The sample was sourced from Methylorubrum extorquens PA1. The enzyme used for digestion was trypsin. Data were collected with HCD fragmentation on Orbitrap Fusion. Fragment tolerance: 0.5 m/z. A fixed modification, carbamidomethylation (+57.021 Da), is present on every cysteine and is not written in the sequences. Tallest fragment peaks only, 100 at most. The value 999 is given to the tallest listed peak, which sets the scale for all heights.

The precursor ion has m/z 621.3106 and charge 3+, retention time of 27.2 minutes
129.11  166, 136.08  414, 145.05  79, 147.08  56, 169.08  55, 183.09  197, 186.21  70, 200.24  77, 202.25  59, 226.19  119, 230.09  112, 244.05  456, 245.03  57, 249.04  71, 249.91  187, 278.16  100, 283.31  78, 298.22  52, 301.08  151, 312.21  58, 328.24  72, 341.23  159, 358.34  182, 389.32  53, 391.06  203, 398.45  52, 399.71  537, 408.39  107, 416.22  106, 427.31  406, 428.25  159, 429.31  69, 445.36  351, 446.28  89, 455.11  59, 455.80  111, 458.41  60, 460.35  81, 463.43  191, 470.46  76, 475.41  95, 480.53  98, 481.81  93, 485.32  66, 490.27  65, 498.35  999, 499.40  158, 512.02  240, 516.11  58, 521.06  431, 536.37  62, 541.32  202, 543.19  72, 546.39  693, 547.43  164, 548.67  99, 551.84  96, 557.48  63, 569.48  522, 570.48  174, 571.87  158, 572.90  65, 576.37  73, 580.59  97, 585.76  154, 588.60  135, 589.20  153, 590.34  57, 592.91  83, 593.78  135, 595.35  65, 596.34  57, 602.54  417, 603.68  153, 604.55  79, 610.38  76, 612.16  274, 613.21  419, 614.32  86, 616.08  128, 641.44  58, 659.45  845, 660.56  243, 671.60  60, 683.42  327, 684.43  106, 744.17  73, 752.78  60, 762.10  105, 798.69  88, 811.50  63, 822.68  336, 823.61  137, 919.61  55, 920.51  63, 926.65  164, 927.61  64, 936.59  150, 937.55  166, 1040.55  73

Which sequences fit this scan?
RGNVAANDQNYLTSNPK
Estimated confidence: 0.99
Other candidates: none close

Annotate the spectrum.
129.11 (a1 or y1-H2O); 136.08 (Y immonium); 186.21 (a2); 226.19 (y2-H2O); 244.05 (y2); 249.91 (b5^2); 328.24 (b3); 341.23 (y3-NH3); 358.34 (y3); 399.71 (b8^2); 427.31 (b4); 428.25 (b4+i); 445.36 (y4); 446.28 (y4+i); 498.35 (b5); 499.40 (b5+i); 512.02 (b10-H2O^2); 521.06 (b10^2); 546.39 (y5); 547.43 (y5+i); 569.48 (b6); 570.48 (b6+i); 602.54 (b11^2); 641.44 (y6-H2O); 659.45 (y6); 660.56 (y6+i); 683.42 (b7); 684.43 (b7+i); 822.68 (y7); 823.61 (y7+i); 926.65 (b9); 927.61 (b9+i); 936.59 (y8); 1040.55 (b10)

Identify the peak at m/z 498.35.
m/z 498.35 is labelled b5, which refers to the first 5 residues (RGNVA), charge 1+.

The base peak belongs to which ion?
The signal at m/z 498.35 corresponds to b5, namely the first 5 residues (RGNVA), charge 1+.

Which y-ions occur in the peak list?
y2, y3, y4, y5, y6, y7 and y8.

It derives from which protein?
Glutamate synthase subunit beta (KEC54_18005, A0AAX3WBY2), residues 421 to 437 (shared; other genes: 1).